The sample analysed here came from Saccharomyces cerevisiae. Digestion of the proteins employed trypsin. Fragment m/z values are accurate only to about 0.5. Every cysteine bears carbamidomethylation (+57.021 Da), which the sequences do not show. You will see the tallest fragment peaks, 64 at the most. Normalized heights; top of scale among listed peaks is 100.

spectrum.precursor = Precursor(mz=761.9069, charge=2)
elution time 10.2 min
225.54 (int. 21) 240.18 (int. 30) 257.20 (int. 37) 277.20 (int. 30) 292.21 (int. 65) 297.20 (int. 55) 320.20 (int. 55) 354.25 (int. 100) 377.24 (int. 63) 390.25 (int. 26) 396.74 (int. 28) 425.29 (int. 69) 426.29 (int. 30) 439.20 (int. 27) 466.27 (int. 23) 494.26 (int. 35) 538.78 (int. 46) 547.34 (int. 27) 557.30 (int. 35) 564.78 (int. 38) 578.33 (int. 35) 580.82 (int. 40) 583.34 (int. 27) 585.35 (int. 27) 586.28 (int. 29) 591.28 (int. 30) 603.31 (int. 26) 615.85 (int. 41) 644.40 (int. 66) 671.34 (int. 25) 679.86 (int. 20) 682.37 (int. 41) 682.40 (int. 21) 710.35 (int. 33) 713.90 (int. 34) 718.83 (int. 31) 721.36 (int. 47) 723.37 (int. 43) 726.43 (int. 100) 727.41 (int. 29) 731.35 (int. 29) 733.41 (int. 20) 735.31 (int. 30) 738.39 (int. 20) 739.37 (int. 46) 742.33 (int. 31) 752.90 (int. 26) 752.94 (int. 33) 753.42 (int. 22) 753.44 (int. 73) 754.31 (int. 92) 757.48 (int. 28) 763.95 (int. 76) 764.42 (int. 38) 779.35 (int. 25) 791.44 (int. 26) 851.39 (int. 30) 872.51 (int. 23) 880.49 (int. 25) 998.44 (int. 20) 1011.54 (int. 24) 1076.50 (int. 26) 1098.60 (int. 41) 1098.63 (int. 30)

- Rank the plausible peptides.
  {"APQKPEDIPVATEK": "99%"}

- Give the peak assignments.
  y3+ 377.24 | y5+ 547.34 | y6+ 644.40 | y7+ 757.48 | y8+ 872.51 | y10+ 1098.60 | y13++ 726.43 | b3+ 297.20 | b4+ 425.29 | a7+ 738.39 | prec-H2O++ 752.94

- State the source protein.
  Flavoprotein-like protein YCP4 (YCP4, P25349), residues 52 to 65.

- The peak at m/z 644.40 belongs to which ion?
  The peak at m/z 644.40 is the ion y6+, which here means the last 6 residues (PVATEK), charge 1+.

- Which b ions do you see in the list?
  b3 and b4.